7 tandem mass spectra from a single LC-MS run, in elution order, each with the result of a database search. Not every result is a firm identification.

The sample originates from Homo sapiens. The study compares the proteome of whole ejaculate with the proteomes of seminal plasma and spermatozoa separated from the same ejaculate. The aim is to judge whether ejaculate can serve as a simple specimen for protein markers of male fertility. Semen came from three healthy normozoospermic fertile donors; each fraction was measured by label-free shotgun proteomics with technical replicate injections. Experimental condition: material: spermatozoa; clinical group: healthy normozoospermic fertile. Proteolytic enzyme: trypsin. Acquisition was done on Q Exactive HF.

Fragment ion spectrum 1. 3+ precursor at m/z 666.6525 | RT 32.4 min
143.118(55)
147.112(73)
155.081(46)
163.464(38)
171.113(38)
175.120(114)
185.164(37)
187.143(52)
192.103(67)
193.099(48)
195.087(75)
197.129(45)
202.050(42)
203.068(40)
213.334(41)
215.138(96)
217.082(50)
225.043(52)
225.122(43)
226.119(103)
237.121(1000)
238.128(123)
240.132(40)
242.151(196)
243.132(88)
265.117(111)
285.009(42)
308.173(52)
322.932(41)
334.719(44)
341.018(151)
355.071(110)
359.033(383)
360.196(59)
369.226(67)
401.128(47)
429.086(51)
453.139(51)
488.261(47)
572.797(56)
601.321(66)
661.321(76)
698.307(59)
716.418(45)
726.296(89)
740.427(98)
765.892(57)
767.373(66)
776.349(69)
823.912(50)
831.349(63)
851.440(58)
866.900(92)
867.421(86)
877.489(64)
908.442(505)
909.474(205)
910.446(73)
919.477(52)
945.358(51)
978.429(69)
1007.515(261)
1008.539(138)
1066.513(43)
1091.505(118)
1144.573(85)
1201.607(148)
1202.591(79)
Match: TYSDSELGHVGSYLQGQR with an M+1 precursor (0.99)
Modifications: none
Chemical formula: C85H129N25O31
Monoisotopic mass: 1995.9286 Da
Intensity explained: 39%
Bond coverage: 10 of 17
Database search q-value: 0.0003
Stretches of unproven order: T1-Y2, S3-D4, S5-L7, S12-L14, G16-Q17
Fragment annotation: 175.120 y1; 237.121 a2; 265.117 b2; 308.173 int LGH; 360.196 y3; 488.261 y4; 572.797 y10++; 765.892 y14++; 851.440 y7; 866.900 y16++; 908.442 y8; 1007.515 y9; 1144.573 y10; 1201.607 y11

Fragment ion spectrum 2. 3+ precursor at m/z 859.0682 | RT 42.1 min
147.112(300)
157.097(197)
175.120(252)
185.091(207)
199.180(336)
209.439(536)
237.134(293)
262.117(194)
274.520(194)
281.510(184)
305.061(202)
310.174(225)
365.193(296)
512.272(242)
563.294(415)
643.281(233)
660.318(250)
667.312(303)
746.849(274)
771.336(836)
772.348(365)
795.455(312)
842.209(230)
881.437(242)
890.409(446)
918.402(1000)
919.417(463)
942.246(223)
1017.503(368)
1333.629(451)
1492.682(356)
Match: VHQYDQFVPSEENM(ox)DLLTTYK with an M+2 precursor (0.80); VHQYDQFVPSEEN(deam)M(ox)DLLTTYK with an M+1 precursor (0.05)
The 1 Da shift has two readings: isotope or deamidation.
Fragment annotation for the leading candidate: 147.112 y1; 237.134 b2; 310.174 y2; 365.193 b3; 512.272 y4; 643.281 b5; 771.336 b6; 890.409 a7; 918.402 b7

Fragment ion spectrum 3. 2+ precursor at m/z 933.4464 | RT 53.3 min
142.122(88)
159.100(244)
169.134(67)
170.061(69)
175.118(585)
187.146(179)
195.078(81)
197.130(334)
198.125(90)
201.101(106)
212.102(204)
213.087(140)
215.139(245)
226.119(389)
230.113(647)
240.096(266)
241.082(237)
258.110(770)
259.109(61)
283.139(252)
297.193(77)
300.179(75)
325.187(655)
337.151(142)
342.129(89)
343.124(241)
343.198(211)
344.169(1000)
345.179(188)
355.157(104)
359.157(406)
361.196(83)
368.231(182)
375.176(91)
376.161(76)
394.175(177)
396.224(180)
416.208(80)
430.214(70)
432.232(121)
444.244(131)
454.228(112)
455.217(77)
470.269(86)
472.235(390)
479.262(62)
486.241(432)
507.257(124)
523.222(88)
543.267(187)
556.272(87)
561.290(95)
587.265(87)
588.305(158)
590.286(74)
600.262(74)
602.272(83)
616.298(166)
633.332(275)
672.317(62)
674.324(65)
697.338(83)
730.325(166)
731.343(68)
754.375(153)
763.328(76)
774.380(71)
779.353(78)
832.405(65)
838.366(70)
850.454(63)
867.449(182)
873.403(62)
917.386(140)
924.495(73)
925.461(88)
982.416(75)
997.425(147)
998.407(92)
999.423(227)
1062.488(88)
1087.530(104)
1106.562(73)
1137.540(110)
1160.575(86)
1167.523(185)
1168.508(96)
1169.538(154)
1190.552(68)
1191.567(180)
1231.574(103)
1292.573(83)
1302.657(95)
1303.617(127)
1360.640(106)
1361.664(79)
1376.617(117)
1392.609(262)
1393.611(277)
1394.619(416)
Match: ITQEPQGLGYW(diox)EAWR (0.85); something else (0.15)
Modifications: dioxidation on W11
Chemical formula: C85H120N22O26
Monoisotopic mass: 1864.8744 Da
Precursor mass error: +2.1 ppm
Intensity explained: 41%
Bond coverage: 11 of 14
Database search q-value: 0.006
Stretches of unproven order: I1-T2, P5-Q6, W11-E12
Fragment annotation: 175.118 y1; 187.146 a2; 197.130 b2-H2O; 215.139 b2; 283.139 int PQG; 325.187 b3-H2O; 337.151 int QEP-H2O; 343.198 b3; 344.169 y2-NH3; 355.157 int QEP; 359.157 int TQE; 361.196 y2; 396.224 int PQGL; 432.232 y3; 444.244 a4; 454.228 b4-H2O; 455.217 b4-NH3; 472.235 b4; 543.267 y4-H2O; 697.338 b6; 754.375 b7; 779.353 y5; 867.449 b8; 924.495 b9; 982.416 y7-NH3; 999.423 y7; 1087.530 b10; 1169.538 y9; 1376.617 y11-H2O; 1394.619 y11

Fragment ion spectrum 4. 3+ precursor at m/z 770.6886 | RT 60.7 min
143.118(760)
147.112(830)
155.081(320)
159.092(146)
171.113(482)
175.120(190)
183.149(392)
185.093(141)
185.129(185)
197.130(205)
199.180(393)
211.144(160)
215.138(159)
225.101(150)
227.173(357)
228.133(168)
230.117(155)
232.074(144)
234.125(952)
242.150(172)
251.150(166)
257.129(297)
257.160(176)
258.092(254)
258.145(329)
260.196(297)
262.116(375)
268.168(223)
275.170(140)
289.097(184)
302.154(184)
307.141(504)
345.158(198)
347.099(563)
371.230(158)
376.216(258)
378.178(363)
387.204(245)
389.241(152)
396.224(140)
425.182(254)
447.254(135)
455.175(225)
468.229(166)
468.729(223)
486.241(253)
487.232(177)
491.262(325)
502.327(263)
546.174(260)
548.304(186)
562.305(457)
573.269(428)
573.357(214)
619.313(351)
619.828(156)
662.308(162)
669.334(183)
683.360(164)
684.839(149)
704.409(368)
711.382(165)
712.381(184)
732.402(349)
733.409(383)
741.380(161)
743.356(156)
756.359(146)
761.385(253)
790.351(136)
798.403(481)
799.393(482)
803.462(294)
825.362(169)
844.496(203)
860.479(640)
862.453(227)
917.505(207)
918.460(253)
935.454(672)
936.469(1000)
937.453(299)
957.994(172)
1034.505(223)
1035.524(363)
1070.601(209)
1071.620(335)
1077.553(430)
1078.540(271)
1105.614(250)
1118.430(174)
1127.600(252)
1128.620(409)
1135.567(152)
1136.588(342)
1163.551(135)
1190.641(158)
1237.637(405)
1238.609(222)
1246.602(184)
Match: ILC(cam)ADPC(cam)C(cam)QIC(cam)NVMALEIK with an M+2 precursor (0.65); ILC(cam)ADPC(cam)C(cam)Q(deam)IC(cam)NVMALEIK with an M+1 precursor (0.35)
The 1 Da shift has two readings: isotope or deamidation.
Fragment annotation for the leading candidate: 147.112 y1; 199.180 a2; 227.173 b2; 260.196 y2; 371.230 y3-H2O; 387.204 b3; 389.241 y3; 502.327 y4; 573.269 b5; 573.357 y5; 704.409 y6; 803.462 y7; 917.505 y8; 1077.553 y9; 1118.430 b9; 1190.641 y10

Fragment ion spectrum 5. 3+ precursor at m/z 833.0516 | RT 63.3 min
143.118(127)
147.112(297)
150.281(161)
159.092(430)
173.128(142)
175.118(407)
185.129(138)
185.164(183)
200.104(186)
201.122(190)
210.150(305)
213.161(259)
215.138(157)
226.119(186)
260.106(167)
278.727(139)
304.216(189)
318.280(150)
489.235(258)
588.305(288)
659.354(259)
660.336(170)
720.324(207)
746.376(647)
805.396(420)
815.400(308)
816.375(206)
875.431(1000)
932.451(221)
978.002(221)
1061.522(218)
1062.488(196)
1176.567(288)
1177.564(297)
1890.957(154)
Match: AGAAN(deam)GFLMEVC(cam)VDSVESAVNAER (0.85); something else (0.15)
Modifications: deamidation on N5 and carbamidomethylation on C12
Chemical formula: C103H165N29O39S2
Monoisotopic mass: 2496.1261 Da
Precursor mass error: +2.8 ppm
Intensity explained: 48%
Bond coverage: 10 of 23
Stretches of unproven order: A1-A3, A4-V11, C12-V13, S15-V16, N21-E23
Fragment annotation: 175.118 y1; 200.104 b3; 260.106 int VC(cam); 489.235 y4; 588.305 y5; 659.354 y6; 746.376 y7; 816.375 b9-H2O; 875.431 y8; 1061.522 y10; 1062.488 b11; 1176.567 y11; 1177.564 y11 iso1

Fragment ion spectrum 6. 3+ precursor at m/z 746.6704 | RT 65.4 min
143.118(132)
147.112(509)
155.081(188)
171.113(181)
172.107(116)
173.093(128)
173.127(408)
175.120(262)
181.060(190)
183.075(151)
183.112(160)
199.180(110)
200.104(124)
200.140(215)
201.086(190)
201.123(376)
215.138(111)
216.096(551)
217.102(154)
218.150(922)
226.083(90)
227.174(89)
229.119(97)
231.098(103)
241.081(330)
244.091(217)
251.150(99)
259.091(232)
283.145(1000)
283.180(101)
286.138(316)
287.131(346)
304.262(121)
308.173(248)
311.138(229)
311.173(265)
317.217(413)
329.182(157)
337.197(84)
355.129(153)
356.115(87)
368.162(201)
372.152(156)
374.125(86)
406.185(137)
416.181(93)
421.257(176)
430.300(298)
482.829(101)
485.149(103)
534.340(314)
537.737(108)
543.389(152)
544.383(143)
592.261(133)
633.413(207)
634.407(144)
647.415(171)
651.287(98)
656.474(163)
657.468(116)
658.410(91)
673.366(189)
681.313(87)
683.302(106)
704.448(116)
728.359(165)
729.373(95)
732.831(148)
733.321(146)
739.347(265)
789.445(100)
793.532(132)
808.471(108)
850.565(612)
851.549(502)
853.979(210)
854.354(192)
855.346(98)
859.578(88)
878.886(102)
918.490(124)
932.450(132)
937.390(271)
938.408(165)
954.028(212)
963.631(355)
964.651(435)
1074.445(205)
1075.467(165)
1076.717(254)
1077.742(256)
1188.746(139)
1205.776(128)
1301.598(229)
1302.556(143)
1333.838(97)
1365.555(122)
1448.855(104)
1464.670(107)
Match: FYGLDLYGGLHM(ox)DFWC(cam)AR with an M+1 precursor (0.90)
Modifications: oxidation on M12 and carbamidomethylation on C16
Chemical formula: C104H141N25O27S2
Monoisotopic mass: 2235.9870 Da
Intensity explained: 14%
Bond coverage: 9 of 17
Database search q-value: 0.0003
Stretches of unproven order: F1-Y2, D5-Y7, G8-M12, C16-A17
Fragment annotation: 175.120 y1; 283.145 a2; 311.138 b2; 368.162 b3; 406.185 y3; 592.261 y4; 683.302 y11++; 739.347 y5; 854.354 y6; 878.886 y14++; 1301.598 y11-CH4SO

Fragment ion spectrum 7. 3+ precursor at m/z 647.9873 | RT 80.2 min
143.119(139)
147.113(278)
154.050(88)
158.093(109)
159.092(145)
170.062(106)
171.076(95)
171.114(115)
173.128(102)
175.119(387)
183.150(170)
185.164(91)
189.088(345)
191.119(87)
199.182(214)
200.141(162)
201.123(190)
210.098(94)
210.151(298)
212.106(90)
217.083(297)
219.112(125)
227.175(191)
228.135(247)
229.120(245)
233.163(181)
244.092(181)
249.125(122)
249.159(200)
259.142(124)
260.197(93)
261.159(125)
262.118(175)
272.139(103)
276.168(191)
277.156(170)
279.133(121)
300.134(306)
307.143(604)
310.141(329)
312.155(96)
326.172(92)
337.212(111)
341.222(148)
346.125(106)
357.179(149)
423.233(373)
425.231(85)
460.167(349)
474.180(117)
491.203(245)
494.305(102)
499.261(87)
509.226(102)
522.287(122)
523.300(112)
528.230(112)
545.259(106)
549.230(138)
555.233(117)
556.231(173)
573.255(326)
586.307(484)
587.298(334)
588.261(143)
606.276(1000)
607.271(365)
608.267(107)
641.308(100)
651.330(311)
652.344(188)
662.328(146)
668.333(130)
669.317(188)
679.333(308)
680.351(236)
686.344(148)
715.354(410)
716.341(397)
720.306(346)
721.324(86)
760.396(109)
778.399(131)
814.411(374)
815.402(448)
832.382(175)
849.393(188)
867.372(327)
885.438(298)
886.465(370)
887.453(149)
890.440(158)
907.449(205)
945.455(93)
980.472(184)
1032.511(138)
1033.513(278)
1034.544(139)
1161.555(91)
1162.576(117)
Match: SEENILYLLFNPW(ox)C(cam)K (0.75); something else (0.25)
Fragment annotation: 147.113 y1; 159.092 imm. W; 189.088 a2; 217.083 b2; 307.143 y2; 346.125 b3; 357.179 int ENI; 460.167 b4; 509.226 y3; 545.259 a5; 555.233 b5-H2O; 556.231 b5-NH3; 573.255 b5; 588.261 y4-H2O; 606.276 y4; 668.333 b6-H2O; 669.317 b6-NH3; 686.344 b6; 720.306 y5; 832.382 b7-NH3; 849.393 b7; 867.372 y6; 945.455 b8-NH3; 980.472 y7